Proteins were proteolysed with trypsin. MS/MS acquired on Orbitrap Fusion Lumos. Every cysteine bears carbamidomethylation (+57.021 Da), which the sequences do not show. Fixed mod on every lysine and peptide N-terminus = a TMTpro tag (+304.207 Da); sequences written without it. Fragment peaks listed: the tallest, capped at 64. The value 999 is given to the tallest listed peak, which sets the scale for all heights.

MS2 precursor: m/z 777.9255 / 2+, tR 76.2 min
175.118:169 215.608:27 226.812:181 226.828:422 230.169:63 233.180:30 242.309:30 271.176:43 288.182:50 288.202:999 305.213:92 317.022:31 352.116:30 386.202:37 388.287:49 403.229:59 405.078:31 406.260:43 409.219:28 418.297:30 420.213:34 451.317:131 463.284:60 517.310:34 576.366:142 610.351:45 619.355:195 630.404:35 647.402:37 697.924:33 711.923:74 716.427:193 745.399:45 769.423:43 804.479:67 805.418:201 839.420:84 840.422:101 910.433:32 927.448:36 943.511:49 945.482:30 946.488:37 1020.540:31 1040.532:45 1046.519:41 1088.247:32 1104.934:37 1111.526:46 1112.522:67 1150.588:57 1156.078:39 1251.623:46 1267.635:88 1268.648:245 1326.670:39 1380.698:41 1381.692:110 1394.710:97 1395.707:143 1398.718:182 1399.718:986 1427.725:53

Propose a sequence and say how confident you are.
TGFNDSLLDIR [confident, 99%]

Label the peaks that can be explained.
[(175.118, "y1"), (288.202, "y2"), (403.229, "y3"), (716.427, "y6"), (406.260, "b1"), (463.284, "b2"), (610.351, "b3"), (839.420, "b5"), (1267.635, "b9"), (271.176, "y2-NH3"), (386.202, "y3-NH3"), (305.213, "whole tag")]

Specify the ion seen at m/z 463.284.
m/z 463.284 is due to b2, that is, the first 2 residues (TG), charge 1+.

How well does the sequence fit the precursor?
Calculated m/z: 777.9260; error: -0.6 ppm.